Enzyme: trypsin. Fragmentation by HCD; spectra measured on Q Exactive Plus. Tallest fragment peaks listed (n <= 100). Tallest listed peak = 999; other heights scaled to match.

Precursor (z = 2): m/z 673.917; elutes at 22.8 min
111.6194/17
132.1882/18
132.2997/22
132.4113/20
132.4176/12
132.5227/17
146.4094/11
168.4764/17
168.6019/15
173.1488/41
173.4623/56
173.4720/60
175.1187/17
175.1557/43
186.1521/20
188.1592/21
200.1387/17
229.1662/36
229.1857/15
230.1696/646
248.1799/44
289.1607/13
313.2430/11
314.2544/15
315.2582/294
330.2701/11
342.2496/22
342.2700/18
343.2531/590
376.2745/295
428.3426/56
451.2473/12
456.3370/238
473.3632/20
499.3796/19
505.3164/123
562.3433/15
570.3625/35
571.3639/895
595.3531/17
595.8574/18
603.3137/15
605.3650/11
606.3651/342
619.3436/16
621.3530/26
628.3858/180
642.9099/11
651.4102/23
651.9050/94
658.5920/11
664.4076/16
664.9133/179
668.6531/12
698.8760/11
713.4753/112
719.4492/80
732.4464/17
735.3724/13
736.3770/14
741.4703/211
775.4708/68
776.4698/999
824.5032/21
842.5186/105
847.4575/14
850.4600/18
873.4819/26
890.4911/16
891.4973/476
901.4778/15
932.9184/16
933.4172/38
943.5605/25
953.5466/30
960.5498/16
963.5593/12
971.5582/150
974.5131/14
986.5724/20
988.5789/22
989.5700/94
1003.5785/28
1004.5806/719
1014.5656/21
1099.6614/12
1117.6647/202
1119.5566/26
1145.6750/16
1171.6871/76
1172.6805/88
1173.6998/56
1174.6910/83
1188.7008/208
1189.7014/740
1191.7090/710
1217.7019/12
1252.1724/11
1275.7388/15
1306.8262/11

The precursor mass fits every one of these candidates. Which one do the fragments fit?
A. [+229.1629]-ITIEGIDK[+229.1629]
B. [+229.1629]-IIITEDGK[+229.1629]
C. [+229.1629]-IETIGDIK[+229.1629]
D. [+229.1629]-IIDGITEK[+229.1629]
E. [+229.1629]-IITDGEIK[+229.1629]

D.

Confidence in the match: 99%
Assignments: 230.1696 [tag ion], 315.2582 [a1], 343.2531 [b1], 376.2745 [y1], 428.3426 [a2], 456.3370 [b2], 505.3164 [y2], 571.3639 [b3], 606.3651 [y3], 628.3858 [b4], 664.9133 [parent-H2O²⁺], 713.4753 [a5], 719.4492 [y4], 741.4703 [b5], 776.4698 [y5], 824.5032 [b6-H2O], 842.5186 [b6], 873.4819 [y6-H2O], 891.4973 [y6], 943.5605 [a7], 953.5466 [b7-H2O], 971.5582 [b7], 986.5724 [y7-H2O], 1004.5806 [y7]